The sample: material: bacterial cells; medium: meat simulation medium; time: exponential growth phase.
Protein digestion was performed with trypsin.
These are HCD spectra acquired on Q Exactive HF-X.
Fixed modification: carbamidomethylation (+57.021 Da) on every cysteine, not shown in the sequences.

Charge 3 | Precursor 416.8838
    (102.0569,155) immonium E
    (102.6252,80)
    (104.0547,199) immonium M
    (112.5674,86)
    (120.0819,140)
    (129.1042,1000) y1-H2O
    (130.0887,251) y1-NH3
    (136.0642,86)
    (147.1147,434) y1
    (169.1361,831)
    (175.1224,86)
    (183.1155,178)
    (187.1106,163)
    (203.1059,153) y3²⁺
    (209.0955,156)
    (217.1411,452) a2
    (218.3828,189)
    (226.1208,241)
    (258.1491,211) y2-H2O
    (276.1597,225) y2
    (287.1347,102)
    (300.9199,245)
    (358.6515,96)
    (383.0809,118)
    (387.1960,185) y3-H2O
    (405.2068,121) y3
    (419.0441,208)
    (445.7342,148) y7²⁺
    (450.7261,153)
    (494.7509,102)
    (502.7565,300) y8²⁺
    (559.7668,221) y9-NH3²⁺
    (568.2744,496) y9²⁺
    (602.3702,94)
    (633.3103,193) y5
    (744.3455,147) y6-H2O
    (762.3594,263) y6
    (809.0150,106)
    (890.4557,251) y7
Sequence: LMNKEEVEEK
Estimated confidence: confident
Modifications: none
Elemental formula: C52H89N13O20S
Error: +18.2 ppm
Share of listed intensity explained: 61%
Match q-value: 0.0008
Protein: Catabolite control protein A (ccpA, A0A4R9CF12)
Organism: Carnobacterium divergens
Neutral mass: 1247.630 Da